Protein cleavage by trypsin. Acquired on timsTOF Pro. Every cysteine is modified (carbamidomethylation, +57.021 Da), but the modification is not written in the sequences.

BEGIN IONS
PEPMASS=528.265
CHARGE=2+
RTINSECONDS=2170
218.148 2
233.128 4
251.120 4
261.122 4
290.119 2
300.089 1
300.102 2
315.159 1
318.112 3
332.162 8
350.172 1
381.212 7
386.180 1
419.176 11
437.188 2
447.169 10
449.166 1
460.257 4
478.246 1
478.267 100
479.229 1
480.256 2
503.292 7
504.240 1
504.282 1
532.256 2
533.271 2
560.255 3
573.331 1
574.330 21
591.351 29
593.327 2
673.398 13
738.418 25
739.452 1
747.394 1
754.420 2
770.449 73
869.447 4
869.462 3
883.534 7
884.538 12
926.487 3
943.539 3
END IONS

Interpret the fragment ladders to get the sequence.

The precursor at m/z 528.265, charge 2+, has a neutral mass of 1054.515 Da.

The y ladder begins at 19.018 (water plus a proton) and is read from the C-terminus:
y2 218.148: +199.130 = possibly A + K (order not shown)
y3 381.212: +163.064 = Y
y4 478.267: +97.055 = P
y5 591.351: +113.084 = L/I
y6 738.418: +147.067 = F
y7 869.462: +131.044 = M
y8 926.487: +57.025 = G
From the last y ion to the intact peptide (MH+): 129.04 = E

Sequence with mass gaps: EGMFLPY[199.130 Da]. Read L as L or I.

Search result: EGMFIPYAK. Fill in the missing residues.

- AK: calculated 199.132, observed 199.130
Its calculated mass is 1054.516 Da, and the precursor gives 1054.515.

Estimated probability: 99%
Fragment assignments: y2 = 218.148; int PY-CO = 233.128; int PY = 261.122; a3 = 290.119; b3-H2O = 300.102; b3 = 318.112; int PYA = 332.162; y3 = 381.212; b4-H2O = 447.169; y4-H2O = 460.257; y4 = 478.267; b5-H2O = 560.255; y5-NH3 = 574.330; y5 = 591.351; y6 = 738.418; y7 = 869.462; y8 = 926.487
Another precursor seems to contribute: AVLPVAGLGTR (2+, m/z 527.32): y5 = 503.292; y7 = 673.398; y8 = 770.449; y9 = 883.534